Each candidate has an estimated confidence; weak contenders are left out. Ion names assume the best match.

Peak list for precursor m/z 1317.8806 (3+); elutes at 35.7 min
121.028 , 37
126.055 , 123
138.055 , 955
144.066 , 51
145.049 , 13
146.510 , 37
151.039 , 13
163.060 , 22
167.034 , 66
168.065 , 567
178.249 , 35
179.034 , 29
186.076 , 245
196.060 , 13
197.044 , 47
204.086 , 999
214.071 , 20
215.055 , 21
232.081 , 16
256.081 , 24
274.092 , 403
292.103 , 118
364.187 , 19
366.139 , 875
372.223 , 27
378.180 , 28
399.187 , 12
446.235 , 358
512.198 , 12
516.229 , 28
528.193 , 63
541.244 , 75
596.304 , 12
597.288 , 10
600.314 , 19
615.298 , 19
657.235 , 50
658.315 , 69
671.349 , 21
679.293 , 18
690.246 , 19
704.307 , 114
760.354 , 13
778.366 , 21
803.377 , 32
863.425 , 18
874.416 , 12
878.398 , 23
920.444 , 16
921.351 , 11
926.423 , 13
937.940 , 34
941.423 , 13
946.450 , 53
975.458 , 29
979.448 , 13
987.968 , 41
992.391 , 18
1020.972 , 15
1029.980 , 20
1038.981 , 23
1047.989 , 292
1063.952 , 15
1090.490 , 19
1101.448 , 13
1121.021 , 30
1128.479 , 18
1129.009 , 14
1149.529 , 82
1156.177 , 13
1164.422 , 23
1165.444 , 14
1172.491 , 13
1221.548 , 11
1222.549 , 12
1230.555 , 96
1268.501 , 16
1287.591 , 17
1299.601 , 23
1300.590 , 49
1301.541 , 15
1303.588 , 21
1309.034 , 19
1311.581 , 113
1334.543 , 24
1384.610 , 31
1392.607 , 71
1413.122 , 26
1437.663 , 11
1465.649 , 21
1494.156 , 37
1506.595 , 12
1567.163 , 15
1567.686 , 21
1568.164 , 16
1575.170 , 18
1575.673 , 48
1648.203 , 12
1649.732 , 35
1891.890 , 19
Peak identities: 138.055 oxonium HexNAc fragment, 144.066 oxonium HexNAc fragment, 168.065 oxonium HexNAc-2H2O, 186.076 oxonium HexNAc-H2O, 204.086 oxonium HexNAc, 274.092 oxonium NeuAc-H2O, 292.103 oxonium NeuAc, 364.187 b3, 366.139 oxonium HexHexNAc, 446.235 y4, 512.198 oxonium HexHexNAcFuc, 528.193 oxonium Hex2HexNAc, 600.314 b5, 657.235 oxonium HexHexNAcNeuAc, 658.315 y6, 671.349 b6, 878.398 y8, 946.450 Y0++, 979.448 y9, 1047.989 Y1++, 1121.021 Y1+Fuc++, 1149.529 Y2++, 1221.548 y11, 1222.549 Y2+Fuc++, 1230.555 Y3++, 1311.581 Y4++, 1392.607 Y5++, 1891.890 Y0
Shortlist: {"TVYVHAN[Glycan:HexNAc4Hex5Fuc1NeuAc1]QTGYPDPSSR": "fairly confident, 90%"}
PTMs: an N-glycan of composition HexNAc4Hex5Fuc1NeuAc1 on N7 | Calculated mass: 3950.6210 Da | Mass error: -0.3 ppm | Cleavages seen: 7 of 16 | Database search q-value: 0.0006 | Organism: Homo sapiens | Observed mass: 3950.620 Da

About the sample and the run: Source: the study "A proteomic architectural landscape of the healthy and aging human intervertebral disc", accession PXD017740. Source species: Homo sapiens. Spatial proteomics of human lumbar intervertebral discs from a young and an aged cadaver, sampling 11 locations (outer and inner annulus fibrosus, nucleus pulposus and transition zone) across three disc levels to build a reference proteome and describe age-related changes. Pulverised disc tissue extracted with 4M GuHCl, ethanol precipitated, reduced/alkylated, trypsin/LysC digested, high-pH reversed-phase fractionated into 4 fractions; nanoLC C18 50 cm, Orbitrap Fusion Lumos, positive DDA, HCD, label-free MaxQuant LFQ. Proteins were subjected to digestion with trypsin. Spectra from Orbitrap Fusion Lumos, fragmentation method HCD.